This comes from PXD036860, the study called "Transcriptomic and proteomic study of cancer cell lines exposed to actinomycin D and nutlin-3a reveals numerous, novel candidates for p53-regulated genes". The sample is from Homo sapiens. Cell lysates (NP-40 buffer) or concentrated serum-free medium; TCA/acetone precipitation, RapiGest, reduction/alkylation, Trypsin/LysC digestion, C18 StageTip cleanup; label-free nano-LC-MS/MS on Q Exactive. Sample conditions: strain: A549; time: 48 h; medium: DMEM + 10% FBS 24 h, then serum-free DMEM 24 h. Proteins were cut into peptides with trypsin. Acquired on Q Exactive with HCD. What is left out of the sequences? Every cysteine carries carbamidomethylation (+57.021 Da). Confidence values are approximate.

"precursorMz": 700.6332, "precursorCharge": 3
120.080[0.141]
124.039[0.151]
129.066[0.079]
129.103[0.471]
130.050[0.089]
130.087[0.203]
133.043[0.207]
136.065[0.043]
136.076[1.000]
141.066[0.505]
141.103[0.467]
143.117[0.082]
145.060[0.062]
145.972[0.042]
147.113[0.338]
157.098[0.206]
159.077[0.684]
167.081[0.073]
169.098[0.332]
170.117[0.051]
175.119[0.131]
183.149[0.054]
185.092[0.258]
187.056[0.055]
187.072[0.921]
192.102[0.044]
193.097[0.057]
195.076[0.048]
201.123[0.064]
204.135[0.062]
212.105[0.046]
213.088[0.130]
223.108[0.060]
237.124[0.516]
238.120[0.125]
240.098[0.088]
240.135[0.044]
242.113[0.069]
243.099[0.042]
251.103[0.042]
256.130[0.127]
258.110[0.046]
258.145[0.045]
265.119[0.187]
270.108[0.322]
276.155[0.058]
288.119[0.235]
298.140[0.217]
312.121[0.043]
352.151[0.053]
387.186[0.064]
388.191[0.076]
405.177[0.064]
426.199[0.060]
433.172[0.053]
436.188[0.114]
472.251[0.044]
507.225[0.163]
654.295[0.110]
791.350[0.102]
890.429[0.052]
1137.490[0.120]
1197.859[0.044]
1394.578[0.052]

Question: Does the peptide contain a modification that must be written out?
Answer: No, there is none to report.

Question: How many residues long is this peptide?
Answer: 18 amino acid residues.

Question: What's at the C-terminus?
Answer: Lysine, i.e. K.

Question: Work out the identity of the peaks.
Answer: 147.113 = y1 | 276.155 = y2 | 436.188 = y3 | 507.225 = y4 | 654.295 = y5 | 791.350 = y6 | 890.429 = y7 | 1137.490 = y9 | 1394.578 = y11 | 187.072 = b2 | 288.119 = b3 | 129.103 = y1-H2O | 130.087 = y1-NH3 | 258.145 = y2-H2O | 270.108 = b3-H2O | 433.172 = b4-H2O | 159.077 = a2 | 141.103 = internal PA-CO | 157.098 = internal SP-CO | 167.081 = internal SP-H2O | 169.098 = internal PA | 185.092 = internal SP | 223.108 = internal YS-CO | 237.124 = internal TY-CO | 238.120 = internal SPA-H2O | 240.098 = internal EQ-H2O | 251.103 = internal YS | 256.130 = internal SPA | 258.110 = internal EQ | 265.119 = internal TY | 298.140 = internal PAE | 352.151 = internal TYS | 426.199 = internal PAEQ | 120.080 = imm. F | 133.043 = imm. C(cam) | 136.076 = imm. Y

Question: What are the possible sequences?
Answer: GETYSPAEQSCVHFACEK 0.99